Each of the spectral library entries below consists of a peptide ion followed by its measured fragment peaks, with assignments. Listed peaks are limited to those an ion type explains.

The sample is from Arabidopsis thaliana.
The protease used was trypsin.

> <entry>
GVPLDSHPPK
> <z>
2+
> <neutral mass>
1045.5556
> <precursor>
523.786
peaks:
(147.1134, 170) y1
(157.0978, 87) b2
(323.2079, 80) y3-H2O
(326.1704, 89) int PLD
(341.2179, 433) y3
(445.7402, 999) y8(2+)
(550.2613, 123) int PLDSH
(565.3049, 110) y5
(680.3369, 315) y6
(793.4271, 185) y7
(890.4652, 240) y8
//
Match confidence: 0.99

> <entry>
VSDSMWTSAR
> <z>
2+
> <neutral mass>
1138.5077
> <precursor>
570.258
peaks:
(175.1181, 215) y1
(187.1063, 157) b2
(189.0856, 75) int TS
(272.0855, 60) int SDS-H2O
(284.1226, 79) b3-H2O
(290.0963, 90) int SDS
(333.1870, 131) y3
(434.2336, 393) y4
(603.2881, 54) y5-NH3
(620.3093, 819) y5
(751.3508, 372) y6
(838.3793, 637) y7
(953.4072, 874) y8
(1022.4321, 168) y9-H2O
(1040.4397, 999) y9
//
Match confidence: 0.99

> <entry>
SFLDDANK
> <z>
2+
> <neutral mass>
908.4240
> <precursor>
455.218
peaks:
(147.1126, 32) y1
(201.1242, 18) int LD-CO
(207.1131, 999) a2
(229.1186, 23) int LD
(231.0622, 24) int DD
(235.1080, 194) b2
(244.1293, 47) y2-NH3
(261.1559, 116) y2
(302.0990, 27) int DDA
(332.1923, 109) y3
(344.1457, 78) int LDD
(415.1812, 31) int LDDA
(447.2186, 137) y4
(545.2234, 24) y5-NH3
(562.2466, 307) y5
(675.3310, 586) y6
//
Match confidence: 0.99

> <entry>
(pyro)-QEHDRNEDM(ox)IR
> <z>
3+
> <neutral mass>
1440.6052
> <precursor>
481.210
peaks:
(175.1191, 47) y1
(325.1402, 89) b5(2+)
(371.2413, 65) y3-CH4SO
(378.1387, 59) b3
(382.1614, 78) b6(2+)
(443.2311, 77) y7-CH4SO(2+)
(459.8762, 999) p-CH4SO(3+)
(475.2206, 65) y7(2+)
(475.5378, 141) p-NH3(3+)
(486.2676, 83) y4-CH4SO
(500.7442, 254) y8-CH4SO(2+)
(504.1916, 210) b8(2+)
(532.7410, 122) y8(2+)
(892.3667, 67) b7
//
Match confidence: 0.99

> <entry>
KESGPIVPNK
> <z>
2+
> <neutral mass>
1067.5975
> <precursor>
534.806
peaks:
(147.1126, 205) y1
(240.1335, 127) b2-H2O
(261.1547, 244) y2
(341.1807, 200) y3-NH3
(355.1961, 97) int SGPI
(358.2079, 999) y3
(457.2774, 133) y4
(526.2953, 115) p-NH3(2+)
(584.3366, 105) a6
(612.3316, 115) b6
(683.4033, 233) a7
(711.4015, 583) b7
(811.4708, 352) y8
(923.4911, 76) y9-NH3
(940.5085, 289) y9
//
Match confidence: 0.99